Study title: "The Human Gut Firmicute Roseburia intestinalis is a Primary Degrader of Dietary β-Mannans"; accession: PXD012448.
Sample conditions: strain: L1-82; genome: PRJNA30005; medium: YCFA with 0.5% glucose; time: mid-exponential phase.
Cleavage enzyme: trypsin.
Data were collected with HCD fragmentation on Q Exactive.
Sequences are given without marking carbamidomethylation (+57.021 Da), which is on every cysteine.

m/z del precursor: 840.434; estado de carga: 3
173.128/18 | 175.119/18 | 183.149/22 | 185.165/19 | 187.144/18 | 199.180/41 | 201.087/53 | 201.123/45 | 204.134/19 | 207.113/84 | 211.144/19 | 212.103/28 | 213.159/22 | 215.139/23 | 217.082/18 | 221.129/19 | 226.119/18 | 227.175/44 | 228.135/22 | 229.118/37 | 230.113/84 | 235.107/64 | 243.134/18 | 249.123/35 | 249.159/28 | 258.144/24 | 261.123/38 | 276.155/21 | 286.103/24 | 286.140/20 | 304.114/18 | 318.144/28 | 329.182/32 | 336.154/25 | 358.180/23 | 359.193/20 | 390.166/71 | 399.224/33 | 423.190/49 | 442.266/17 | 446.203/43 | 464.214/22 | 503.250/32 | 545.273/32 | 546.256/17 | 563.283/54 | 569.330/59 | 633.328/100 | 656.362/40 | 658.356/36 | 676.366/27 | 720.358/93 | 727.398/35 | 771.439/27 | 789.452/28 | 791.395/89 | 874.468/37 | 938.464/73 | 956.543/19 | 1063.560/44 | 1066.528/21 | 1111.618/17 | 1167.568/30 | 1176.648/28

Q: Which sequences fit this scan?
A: SFTQVILISDTFTQFASPLM[+15.9949]EK (0.99)

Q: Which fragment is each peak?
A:
633.328	y5
720.358	y6
791.395	y7
230.113	int. TQ
207.113	a2
938.464	y8
390.166	int. LM[+15.9949]E
235.107	b2
569.330	y5-CH4SO
563.283	b5
423.190	y3
201.123	int. IS
227.175	int. IL
446.203	b4-H2O
199.180	int. IL-CO
656.362	y6-CH4SO
874.468	y8-CH4SO
658.356	b6-H2O
727.398	y7-CH4SO
249.123	int. FT
545.273	b5-H2O
329.182	int. TQV
1167.568	y10
318.144	b3-H2O
789.452	b7
212.103	int. TQ-H2O
676.366	b6
771.439	b7-H2O
336.154	b3
286.103	int. SDT-H2O
258.144	y2-H2O
358.180	int. PLM[+15.9949]
213.159	int. VI
183.149	int. PL-CO
464.214	b4
228.135	int. QV
1066.528	y9
276.155	y2
359.193	y3-CH4SO
221.129	int. FT-CO
211.144	int. PL
185.165	int. VI-CO
304.114	int. SDT
217.082	int. DT
173.128	int. IS-CO
546.256	b5-NH3
442.266	int. TQVI

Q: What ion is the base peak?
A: The annotation at m/z 633.328 is y5, which stands for the last 5 residues (PLMEK), charge 1+.

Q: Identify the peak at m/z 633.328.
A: m/z 633.328 is labelled y5, which refers to the last 5 residues (PLMEK), charge 1+.

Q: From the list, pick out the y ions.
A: y2, y3, y5, y6, y7, y8, y9 and y10.